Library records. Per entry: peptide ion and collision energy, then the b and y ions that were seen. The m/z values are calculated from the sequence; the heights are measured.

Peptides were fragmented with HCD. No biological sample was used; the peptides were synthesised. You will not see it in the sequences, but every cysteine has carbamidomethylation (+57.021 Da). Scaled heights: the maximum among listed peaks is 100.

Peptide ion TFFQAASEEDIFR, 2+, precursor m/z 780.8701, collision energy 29
1037.4899 100 = y9;
966.4527 79 = y8;
895.4156 59 = y7;
249.1234 51 = b2;
1165.5483 36 = y10;
1312.6168 31 = y11;
435.2714 15 = y3;
808.3835 15 = y6;
679.3409 14 = y5;
396.1918 10 = b3;
322.1874 9 = y2;
550.2984 8 = y4;
175.1190 6 = y1;
595.2875 6 = b5;
524.2504 5 = b4;
656.8120 4 = y11++;
666.3246 2 = b6

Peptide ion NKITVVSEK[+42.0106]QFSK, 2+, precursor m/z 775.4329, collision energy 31
1194.6365 100 = y10;
994.5204 54 = y8;
356.2292 52 = b3;
895.4520 48 = y7;
243.1452 45 = b2;
1307.7206 41 = y11;
1093.5887 34 = y9;
679.3774 18 = y5;
509.2718 13 = y4;
556.3453 11 = b5;
457.2769 9 = b4;
808.4199 9 = y6;
234.1448 6 = y2;
381.2133 6 = y3;
655.4138 6 = b6;
718.4114 6 = y12++;
147.1128 2 = y1

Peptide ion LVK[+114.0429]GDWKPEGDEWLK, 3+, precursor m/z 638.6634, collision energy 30
973.4625 100 = y8;
851.4152 90 = y13++;
487.2349 44 = y8++;
730.3463 37 = y12++;
147.1128 26 = y1;
213.1598 20 = b2;
900.9494 20 = y14++;
644.3220 18 = y10++;
455.2976 17 = b3;
747.3672 13 = y6;
260.1969 11 = y2;
575.3188 11 = y4;
627.3461 11 = b5;
813.4254 11 = b6;
876.4098 10 = y7;
551.2824 9 = y9++;
446.2762 5 = y3;
827.8966 4 = b13++;
941.5203 4 = b7;
1287.6368 4 = y10

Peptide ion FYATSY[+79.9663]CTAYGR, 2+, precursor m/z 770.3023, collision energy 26
1158.4286 100 = y9;
1229.4657 99 = y10;
1057.3809 75 = y8;
311.1390 74 = b2;
382.1761 40 = b3;
615.2365 33 = y10++;
970.3488 32 = y7;
232.1404 23 = y2;
395.2037 22 = y3;
529.1941 22 = y8++;
579.7179 22 = y9++;
727.3192 20 = y6;
175.1190 16 = y1;
696.7681 9 = y11++;
483.2238 8 = b4;
567.2885 6 = y5

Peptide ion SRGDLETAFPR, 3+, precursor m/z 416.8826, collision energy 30
416.1888 100 = b4;
419.2401 68 = y3;
591.3250 65 = y5;
272.1717 59 = y2;
529.2729 59 = b5;
490.2773 55 = y4;
658.3155 43 = b6;
175.1190 27 = y1;
720.3675 7 = y6;
759.3632 7 = b7;
830.4003 5 = b8;
244.1404 4 = b2;
210.1237 3 = y3++;
380.1852 3 = b7++;
208.5981 2 = b4++;
301.1619 2 = b3

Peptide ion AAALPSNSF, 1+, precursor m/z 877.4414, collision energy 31
551.2460 100 = y5;
214.1186 39 = b3;
664.3301 9 = y6;
367.1612 8 = y3;
143.0815 7 = b2;
253.1183 4 = y2;
327.2027 4 = b4;
454.1932 4 = y4;
712.3624 2 = b8

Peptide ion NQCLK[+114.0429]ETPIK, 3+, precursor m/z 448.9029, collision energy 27
357.2496 100 = y3;
587.3399 96 = y5;
458.2973 57 = y4;
147.1128 47 = y1;
243.1088 36 = b2;
615.8292 34 = y9++;
415.2425 32 = y6++;
551.7999 32 = y8++;
403.1394 28 = b3;
471.7846 23 = y7++;
829.4778 20 = y6;
516.2235 13 = b4;
260.1969 9 = y2;
179.1284 7 = y3++;
379.6843 6 = b5++;
229.6523 5 = y4++;
942.5618 5 = y7